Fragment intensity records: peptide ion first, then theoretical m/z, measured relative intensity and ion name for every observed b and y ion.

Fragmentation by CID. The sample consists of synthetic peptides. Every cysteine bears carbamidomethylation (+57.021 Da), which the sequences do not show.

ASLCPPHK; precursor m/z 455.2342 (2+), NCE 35
* [147.113 52] y1
* [159.076 51] b2
* [272.160 54] b3
* [284.172 45] y2
* [319.658 80] y5++
* [376.200 583] y6++
* [381.224 56] y3
* [382.181 31] b7++
* [419.716 408] y7++
* [432.191 288] b4
* [478.277 999] y4
* [529.244 21] b5
* [626.297 19] b6
* [638.308 633] y5
* [751.392 283] y6
* [763.356 146] b7
* [838.424 25] y7

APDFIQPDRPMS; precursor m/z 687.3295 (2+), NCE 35
* [237.090 3] y2
* [284.124 55] b3
* [334.143 42] y3
* [415.695 8] y7++
* [431.193 90] b4
* [472.237 14] y8++
* [490.244 101] y4
* [520.762 14] b9++
* [544.277 181] b5
* [569.288 27] b10++
* [603.285 5] y10++
* [605.271 26] y5
* [634.808 200] b11++
* [651.811 92] y11++
* [672.335 302] b6
* [702.324 999] y6
* [769.388 5] b7
* [830.383 459] y7
* [884.415 41] b8
* [943.467 181] y8
* [1040.516 111] b9
* [1090.535 60] y9
* [1137.569 1] b10
* [1205.562 51] y10
* [1268.609 1] b11
* [1302.615 1] y11

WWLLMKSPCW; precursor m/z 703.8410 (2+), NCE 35
* [205.097 14] y1
* [339.157 17] y5++
* [365.128 70] y2
* [373.166 613] b2
* [461.220 17] y7++
* [462.181 268] y3
* [473.254 46] b7++
* [486.250 483] b3
* [549.213 231] y4
* [599.334 307] b4
* [601.796 203] b9++
* [610.801 92] y9++
* [677.308 679] y5
* [730.375 261] b5
* [808.348 784] y6
* [858.469 128] b6
* [921.432 743] y7
* [945.502 266] b7
* [1034.516 999] y8
* [1042.554 47] b8
* [1202.585 123] b9
* [1220.595 30] y9

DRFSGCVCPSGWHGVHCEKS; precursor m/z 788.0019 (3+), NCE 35
* [234.145 18] y2
* [262.113 8] y4++
* [272.135 42] b2
* [282.132 9] b5++
* [362.148 42] b6++
* [363.187 26] y3
* [380.176 15] y6++
* [411.682 31] b7++
* [419.204 28] b3
* [477.217 54] y8++
* [491.697 53] b8++
* [506.236 23] b4
* [523.218 91] y4
* [540.224 56] b9++
* [563.257 43] b5
* [570.256 60] y9++
* [598.767 91] y10++
* [612.250 59] b11++
* [642.283 76] y11++
* [660.277 180] y5
* [690.809 154] y12++
* [705.290 124] b12++
* [723.288 194] b6
* [759.345 687] y6
* [770.825 999] y13++
* [773.819 305] b13++
* [802.330 69] b14++
* [816.367 203] y7
* [820.359 75] y14++
* [822.356 132] b7
* [851.864 160] b15++
* [920.394 216] b16++
* [928.885 51] y16++
* [953.426 139] y8
* [972.401 61] y17++
* [982.387 286] b8
* [1000.409 91] b17++
* [1045.935 41] y18++
* [1064.930 376] b18++
* [1079.440 61] b9
* [1123.986 14] y19++
* [1128.978 76] b19++
* [1139.505 31] y9
* [1166.472 48] b10
* [1196.527 43] y10
* [1223.493 66] b11
* [1283.559 8] y11
* [1380.611 90] y12
* [1409.573 67] b12
* [1540.642 3] y13
* [1546.631 5] b13
* [1639.710 4] y14
* [1702.721 3] b15

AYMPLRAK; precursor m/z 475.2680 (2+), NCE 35
* [147.113 6] y1
* [218.150 7] y2
* [235.108 309] b2
* [244.171 3] y4++
* [292.698 59] y5++
* [358.218 493] y6++
* [366.148 64] b3
* [374.251 19] y3
* [402.215 2] b7++
* [439.749 61] y7++
* [463.201 4] b4
* [487.335 22] y4
* [576.285 6] b5
* [584.388 999] y5
* [715.428 255] y6
* [732.386 19] b6
* [803.423 24] b7
* [878.492 2] y7

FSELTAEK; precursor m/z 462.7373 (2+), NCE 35
* [147.113 28] y1
* [224.624 1] y4++
* [235.108 349] b2
* [276.155 44] y2
* [281.166 3] y5++
* [347.193 145] y3
* [364.150 114] b3
* [389.203 8] y7++
* [448.240 306] y4
* [477.234 55] b4
* [561.324 381] y5
* [578.282 57] b5
* [649.319 20] b6
* [690.367 999] y6
* [777.399 362] y7
* [778.362 135] b7

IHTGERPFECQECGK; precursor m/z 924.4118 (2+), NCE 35
* [352.198 88] b3
* [364.165 361] y3
* [396.212 8] b7++
* [409.219 11] b4
* [455.673 3] y7++
* [469.746 8] b8++
* [493.208 133] y4
* [529.208 11] y8++
* [534.267 6] b9++
* [538.262 106] b5
* [614.282 14] b10++
* [621.266 57] y5
* [655.784 39] y10++
* [678.312 41] b11++
* [694.363 450] b6
* [720.306 39] y11++
* [742.833 199] b12++
* [748.816 109] y12++
* [781.297 529] y6
* [791.416 78] b7
* [799.340 999] y13++
* [822.848 371] b13++
* [851.359 420] b14++
* [867.870 546] y14++
* [910.339 248] y7
* [938.484 134] b8
* [1057.408 22] y8
* [1067.527 676] b9
* [1154.460 531] y9
* [1227.557 90] b10
* [1310.562 274] y10
* [1355.616 224] b11
* [1439.604 33] y11
* [1484.659 548] b12
* [1496.626 252] y12
* [1597.673 277] y13
* [1644.689 36] b13
* [1701.711 33] b14
* [1734.732 1] y14

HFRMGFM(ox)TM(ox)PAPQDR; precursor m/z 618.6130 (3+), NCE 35
* [175.119 19] y1
* [221.121 6] b3++
* [258.132 38] y4++
* [285.135 36] b2
* [290.146 14] y2
* [342.177 69] y6++
* [418.204 25] y3
* [441.236 19] b3
* [462.204 70] b7++
* [466.219 48] y8++
* [512.728 105] b8++
* [515.257 244] y4
* [572.276 58] b4
* [586.246 999] b9++
* [586.294 999] y5
* [613.271 73] y10++
* [629.298 11] b5
* [670.291 145] b11++
* [683.347 713] y6
* [707.302 23] y12++
* [776.366 18] b6
* [782.846 14] b13++
* [785.352 141] y13++
* [830.383 64] y7
* [840.360 135] b14++
* [858.886 197] y14++
* [923.401 52] b7
* [931.430 26] y8
* [1024.449 14] b8
* [1171.484 16] b9

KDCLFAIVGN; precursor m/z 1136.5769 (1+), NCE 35
* [402.235 3] y4
* [404.160 8] b3
* [473.272 3] y5
* [517.244 22] b4
* [620.340 6] y6
* [664.312 93] b5
* [733.424 7] y7
* [735.349 152] b6
* [848.433 617] b7
* [893.455 18] y8
* [947.502 999] b8
* [1004.523 310] b9
* [1008.482 4] y9

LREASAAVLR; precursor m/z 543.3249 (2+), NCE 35
* [175.119 274] y1
* [265.176 1] y5++
* [270.192 197] b2
* [279.156 4] b5++
* [288.203 103] y2
* [314.674 12] b6++
* [344.211 1] y7++
* [350.193 22] b7++
* [387.271 66] y3
* [399.235 109] b3
* [399.727 109] b8++
* [408.732 11] y8++
* [456.269 6] b9++
* [458.309 142] y4
* [470.272 47] b4
* [486.783 190] y9++
* [529.346 177] y5
* [557.304 30] b5
* [616.378 371] y6
* [628.341 85] b6
* [687.415 540] y7
* [699.378 422] b7
* [798.447 913] b8
* [816.457 999] y8
* [911.531 537] b9
* [972.559 1] y9

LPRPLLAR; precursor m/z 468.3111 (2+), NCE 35
* [175.119 348] y1
* [211.144 44] b2
* [232.653 4] b4++
* [236.666 8] y4++
* [246.156 29] y2
* [285.192 25] y5++
* [289.195 4] b5++
* [345.737 14] b6++
* [359.240 26] y3
* [363.243 243] y6++
* [367.245 182] b3
* [381.255 27] b7++
* [411.769 191] y7++
* [464.298 1] b4
* [472.324 18] y4
* [569.377 999] y5
* [577.382 113] b5
* [690.466 247] b6
* [725.478 11] y6
* [761.503 621] b7
* [822.531 4] y7

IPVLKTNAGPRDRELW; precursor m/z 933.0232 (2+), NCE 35
* [310.213 168] b3
* [318.181 17] y2
* [419.263 36] b8++
* [423.297 68] b4
* [550.286 43] y9++
* [551.392 122] b5
* [574.351 51] b11++
* [603.325 923] y4
* [652.439 99] b6
* [709.915 472] b13++
* [718.352 336] y5
* [721.879 987] y12++
* [766.482 354] b7
* [774.436 538] b14++
* [778.421 273] y13++
* [827.955 519] y14++
* [830.978 999] b15++
* [837.519 375] b8
* [874.453 239] y6
* [876.481 470] y15++
* [894.541 562] b9
* [971.506 81] y7
* [991.594 86] b10
* [1028.527 283] y8
* [1099.564 101] y9
* [1147.695 111] b11
* [1213.607 48] y10
* [1262.722 857] b12
* [1314.655 98] y11
* [1418.823 10] b13
* [1442.750 112] y12

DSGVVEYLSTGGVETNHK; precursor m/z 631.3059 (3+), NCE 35
* [203.066 10] b2
* [250.135 1] y4++
* [260.088 31] b3
* [284.172 3] y2
* [359.156 86] b4
* [364.190 3] y6++
* [392.701 7] y7++
* [398.215 5] y3
* [421.212 6] y8++
* [458.225 34] b5
* [471.736 13] y9++
* [499.262 12] y4
* [515.252 30] y10++
* [571.794 24] y11++
* [587.267 42] b6
* [653.325 79] y12++
* [717.847 158] y13++
* [727.373 14] y6
* [750.330 18] b7
* [767.381 999] y14++
* [784.395 10] y7
* [816.915 56] y15++
* [841.416 12] y8
* [845.426 308] y16++
* [863.415 16] b8
* [873.402 32] b17++
* [888.942 7] y17++
* [942.464 4] y9
* [950.447 4] b9
* [1029.496 4] y10
* [1051.494 2] b10
* [1142.580 1] y11
* [1165.537 1] b12
* [1264.606 1] b13
* [1305.643 1] y12

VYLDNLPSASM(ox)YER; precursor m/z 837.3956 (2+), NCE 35
* [263.139 14] b2
* [304.162 4] y2
* [376.223 11] b3
* [430.184 1] y7++
* [467.225 19] y3
* [478.711 6] y8++
* [491.250 24] b4
* [535.253 1] y9++
* [592.274 2] y10++
* [605.293 41] b5
* [614.260 22] y4
* [649.788 1] y11++
* [701.292 308] y5
* [706.330 45] y12++
* [718.377 250] b6
* [772.329 27] y6
* [787.861 13] y13++
* [815.430 12] b7
* [859.361 34] y7
* [902.462 6] b8
* [956.414 999] y8
* [973.499 30] b9
* [1060.531 6] b10
* [1069.498 77] y9
* [1183.541 50] y10
* [1207.566 7] b11
* [1298.568 57] y11
* [1370.630 4] b12
* [1411.652 20] y12
* [1499.672 10] b13
* [1574.716 1] y13